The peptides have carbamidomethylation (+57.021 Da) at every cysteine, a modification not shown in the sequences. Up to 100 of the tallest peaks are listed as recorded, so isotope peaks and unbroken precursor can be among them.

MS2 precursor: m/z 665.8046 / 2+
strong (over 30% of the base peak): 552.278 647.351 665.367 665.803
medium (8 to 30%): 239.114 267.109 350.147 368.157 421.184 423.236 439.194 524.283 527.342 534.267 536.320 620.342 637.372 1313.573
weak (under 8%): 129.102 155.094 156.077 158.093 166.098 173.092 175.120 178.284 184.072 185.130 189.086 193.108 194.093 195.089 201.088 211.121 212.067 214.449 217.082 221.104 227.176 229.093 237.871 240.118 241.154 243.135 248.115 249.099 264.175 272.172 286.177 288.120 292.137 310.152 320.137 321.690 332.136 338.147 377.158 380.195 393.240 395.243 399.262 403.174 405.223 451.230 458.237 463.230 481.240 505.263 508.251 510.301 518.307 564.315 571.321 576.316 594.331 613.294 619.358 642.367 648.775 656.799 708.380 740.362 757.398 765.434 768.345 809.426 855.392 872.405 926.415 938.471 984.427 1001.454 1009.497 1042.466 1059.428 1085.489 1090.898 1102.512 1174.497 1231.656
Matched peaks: y1-NH3+ = 158.093, y1+ = 175.120, b2-NH3+ = 212.067, b2+ = 229.093, y2+ = 272.172, y5++ = 321.690, y4+ = 527.342, y5+ = 642.367, precursor-H2O++ = 656.799, precursor++ = 665.803, y6-NH3+ = 740.362, y6+ = 757.398, y7-NH3+ = 855.392, y8-NH3+ = 984.427, y8+ = 1001.454, b9+ = 1059.428, y9-NH3+ = 1085.489, y9+ = 1102.512
Best match: NNTEDDDVRPR (high)
Calculated monoisotopic mass: 1329.5909 Da; Precursor error: +2.8 ppm; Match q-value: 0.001; From protein: Probable ATP-dependent RNA helicase DDX10 (Ddx10, Q80Y44); Position in protein: 829-839; Species: Mus musculus; Stretches of unproven order: E4-D5, V8-R9

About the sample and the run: Derived from Mus musculus. The protease used was trypsin. Spectrometer: Orbitrap Fusion Lumos. Fragment peaks have been charge-reduced to 1+ wherever their charge could be determined.